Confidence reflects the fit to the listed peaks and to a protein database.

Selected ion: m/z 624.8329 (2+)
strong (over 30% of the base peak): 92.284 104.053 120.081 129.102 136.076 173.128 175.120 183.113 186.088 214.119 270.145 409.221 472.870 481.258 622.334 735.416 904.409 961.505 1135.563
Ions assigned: 175.120 [y1] | 409.221 [y3] | 622.334 [y5] | 735.416 [y6] | 961.505 [y8] | 481.258 [y8(2+)] | 1135.563 [y10] | 183.113 [b2-H2O] | 270.145 [b3-H2O] | 173.128 [a2] | 214.119 [internal NV] | 136.076 [imm(Y)]
Call: ISSPELNVAYR, 99%
Mods: none; Formula: C55H89N15O18; Intensity explained: 60%; Precursor neutral mass: 1247.651 Da; Order taken from the database: P4-E5, N7-V8, A9-Y10

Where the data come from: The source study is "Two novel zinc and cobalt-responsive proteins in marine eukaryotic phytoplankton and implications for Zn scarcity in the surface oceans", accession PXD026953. Sample conditions: organism: Thalassiosira pseudonana; strain: CCMP1335; material: whole cells; treatment: zinc added (no cobalt); time: log phase; medium: EDTA-buffered trace metal seawater medium. The protease used was trypsin. Which instrument? Q Exactive.